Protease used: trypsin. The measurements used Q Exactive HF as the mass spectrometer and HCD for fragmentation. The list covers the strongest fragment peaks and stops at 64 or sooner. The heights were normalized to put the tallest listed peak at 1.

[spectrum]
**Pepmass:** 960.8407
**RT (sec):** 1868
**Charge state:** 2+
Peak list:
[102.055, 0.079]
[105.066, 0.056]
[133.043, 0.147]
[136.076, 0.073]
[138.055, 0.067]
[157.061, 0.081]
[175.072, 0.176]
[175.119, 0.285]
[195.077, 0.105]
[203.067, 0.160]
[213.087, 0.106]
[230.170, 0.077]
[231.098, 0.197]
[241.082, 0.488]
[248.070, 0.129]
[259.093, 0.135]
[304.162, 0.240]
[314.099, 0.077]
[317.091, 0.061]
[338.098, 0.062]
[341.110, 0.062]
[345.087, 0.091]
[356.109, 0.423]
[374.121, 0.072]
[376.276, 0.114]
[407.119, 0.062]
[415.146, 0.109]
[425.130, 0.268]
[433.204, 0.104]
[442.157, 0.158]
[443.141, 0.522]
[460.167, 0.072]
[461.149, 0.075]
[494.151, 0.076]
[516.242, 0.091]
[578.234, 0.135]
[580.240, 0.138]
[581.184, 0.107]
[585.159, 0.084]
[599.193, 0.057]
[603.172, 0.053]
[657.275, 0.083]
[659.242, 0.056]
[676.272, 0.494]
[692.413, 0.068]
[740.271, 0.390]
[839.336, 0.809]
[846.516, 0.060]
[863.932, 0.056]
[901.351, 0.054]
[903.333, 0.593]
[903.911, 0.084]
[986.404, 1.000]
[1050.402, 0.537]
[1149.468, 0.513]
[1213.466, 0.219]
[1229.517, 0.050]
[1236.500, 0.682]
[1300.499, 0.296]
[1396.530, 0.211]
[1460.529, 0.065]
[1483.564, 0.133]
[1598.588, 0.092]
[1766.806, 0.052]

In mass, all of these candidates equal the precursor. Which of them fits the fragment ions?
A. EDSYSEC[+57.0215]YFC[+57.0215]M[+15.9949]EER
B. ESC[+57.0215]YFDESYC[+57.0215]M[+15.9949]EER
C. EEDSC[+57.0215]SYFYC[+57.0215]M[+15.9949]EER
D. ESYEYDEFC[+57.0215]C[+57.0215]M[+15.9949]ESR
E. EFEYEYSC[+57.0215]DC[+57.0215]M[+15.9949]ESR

The answer is EEDSC[+57.0215]SYFYC[+57.0215]M[+15.9949]EER, option C.

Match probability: 99%
Assigned peaks: 102.06 [a1]; 133.04 [imm C(cam)]; 136.08 [imm Y]; 175.07 [internal DS-CO]; 175.12 [y1]; 203.07 [internal DS]; 231.10 [a2]; 241.08 [b2-H2O]; 248.07 [internal SC[+57.0215]]; 259.09 [b2]; 304.16 [y2]; 356.11 [b3-H2O]; 374.12 [b3]; 433.20 [y3]; 443.14 [b4-H2O]; 461.15 [b4]; 516.24 [y4-CH4SO]; 580.24 [y4]; 603.17 [b5-H2O]; 676.27 [y5-CH4SO]; 740.27 [y5]; 839.34 [y6-CH4SO]; 903.33 [y6]; 986.40 [y7-CH4SO]; 1050.40 [y7]; 1149.47 [y8-CH4SO]; 1213.47 [y8]; 1236.50 [y9-CH4SO]; 1300.50 [y9]; 1396.53 [y10-CH4SO]; 1460.53 [y10]; 1483.56 [y11-CH4SO]; 1598.59 [y12-CH4SO]